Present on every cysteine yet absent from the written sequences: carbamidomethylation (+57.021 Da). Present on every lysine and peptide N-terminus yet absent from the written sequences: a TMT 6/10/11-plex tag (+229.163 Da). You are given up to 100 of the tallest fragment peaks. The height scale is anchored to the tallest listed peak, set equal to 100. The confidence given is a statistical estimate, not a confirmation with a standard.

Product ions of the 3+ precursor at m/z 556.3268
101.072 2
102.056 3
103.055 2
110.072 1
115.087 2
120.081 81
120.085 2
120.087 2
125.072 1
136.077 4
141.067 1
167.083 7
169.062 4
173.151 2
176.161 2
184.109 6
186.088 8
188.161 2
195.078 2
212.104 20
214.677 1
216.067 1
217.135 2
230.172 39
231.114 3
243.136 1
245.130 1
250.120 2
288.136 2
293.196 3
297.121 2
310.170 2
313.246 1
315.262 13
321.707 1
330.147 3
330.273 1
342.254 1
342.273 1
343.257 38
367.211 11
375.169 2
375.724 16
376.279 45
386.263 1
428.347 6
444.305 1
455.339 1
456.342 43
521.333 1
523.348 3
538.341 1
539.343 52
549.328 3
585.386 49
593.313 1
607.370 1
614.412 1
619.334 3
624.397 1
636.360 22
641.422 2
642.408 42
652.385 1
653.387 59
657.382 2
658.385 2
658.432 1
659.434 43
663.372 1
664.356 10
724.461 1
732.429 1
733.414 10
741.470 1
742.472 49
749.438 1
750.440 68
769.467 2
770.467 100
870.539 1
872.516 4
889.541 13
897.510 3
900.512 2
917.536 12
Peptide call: LIEGQFPNYK
Est. probability: 0.99
Other possibilities: none close
Chemical formula: C73[13C]8H125N15[15N]2O20
Precursor error: +5.4 ppm
Cleavages seen: 9 of 9
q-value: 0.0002
Observed mass: 1665.959 Da
Stretches of unproven order: none
Fragment assignments: 376.279 (y1), 539.343 (y2), 653.387 (y3), 750.440 (y4), 375.724 (y4^2+), 897.510 (y5), 343.257 (b1), 456.342 (b2), 585.386 (b3), 642.408 (b4), 770.467 (b5), 917.536 (b6), 521.333 (y2-18), 636.360 (y3-17), 732.429 (y4-18), 733.414 (y4-17), 367.211 (y4-17^2+), 624.397 (b4-18), 900.512 (b6-17), 315.262 (a1), 428.347 (a2), 614.412 (a4), 742.472 (a5), 889.541 (a6), 184.109 (int. PN-28), 186.088 (int. GQ), 212.104 (int. PN), 217.135 (int. FP-28), 243.136 (int. IE), 245.130 (int. FP), 375.169 (int. PNY), 101.072 (Q immonium), 102.056 (E immonium), 120.081 (F immonium), 136.077 (Y immonium), 230.172 (tag ion)

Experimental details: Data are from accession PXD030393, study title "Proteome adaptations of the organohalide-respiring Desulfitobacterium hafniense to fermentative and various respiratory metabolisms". The sample was prepared from Desulfitobacterium hafniense DCB-2. For digestion, trypsin was used. The fragmentation method was HCD, and the measurements were made on Orbitrap Fusion Lumos.